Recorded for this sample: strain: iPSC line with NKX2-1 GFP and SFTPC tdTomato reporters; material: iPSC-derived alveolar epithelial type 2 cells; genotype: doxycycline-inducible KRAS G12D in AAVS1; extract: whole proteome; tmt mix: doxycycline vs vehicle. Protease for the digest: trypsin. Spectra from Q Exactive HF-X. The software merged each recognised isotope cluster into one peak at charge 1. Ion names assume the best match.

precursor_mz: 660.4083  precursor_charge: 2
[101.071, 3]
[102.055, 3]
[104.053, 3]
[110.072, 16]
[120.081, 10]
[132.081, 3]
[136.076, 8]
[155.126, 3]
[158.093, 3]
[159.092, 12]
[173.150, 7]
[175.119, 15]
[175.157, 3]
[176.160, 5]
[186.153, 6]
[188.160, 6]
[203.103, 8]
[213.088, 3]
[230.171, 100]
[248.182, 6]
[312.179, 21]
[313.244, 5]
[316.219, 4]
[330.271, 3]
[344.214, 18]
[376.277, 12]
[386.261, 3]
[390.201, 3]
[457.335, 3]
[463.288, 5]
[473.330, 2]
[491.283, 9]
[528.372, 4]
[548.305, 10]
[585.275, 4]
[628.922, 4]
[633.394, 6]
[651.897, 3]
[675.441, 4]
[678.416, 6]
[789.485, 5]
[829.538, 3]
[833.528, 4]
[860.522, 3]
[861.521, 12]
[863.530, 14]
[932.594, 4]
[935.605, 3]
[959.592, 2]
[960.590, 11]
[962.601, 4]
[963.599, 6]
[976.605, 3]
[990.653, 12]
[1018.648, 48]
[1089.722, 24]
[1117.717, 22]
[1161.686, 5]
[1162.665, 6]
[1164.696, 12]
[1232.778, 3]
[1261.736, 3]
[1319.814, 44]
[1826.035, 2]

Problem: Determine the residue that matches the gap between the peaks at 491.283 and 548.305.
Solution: Taking the difference yields 57.022, in agreement with glycine (G), residue mass 57.021.

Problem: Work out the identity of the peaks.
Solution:
- immonium F, 120.081
- y2, 203.103
- whole tag, 230.171
- a1, 316.219
- b1, 344.214
- a2, 463.288
- b2, 491.283
- GIK(+229.16) internal, 528.372
- b3, 548.305
- prec-NH3 2+, 651.897
- FGIK(+229.16) internal, 675.441
- y6, 829.538
- y7, 976.605
- a5, 990.653
- b5, 1018.648
- a6, 1089.722
- b6, 1117.717
- prec, 1319.814

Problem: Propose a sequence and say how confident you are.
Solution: (+229.16)-NFGIK(+229.16)VPS (strong, 90%)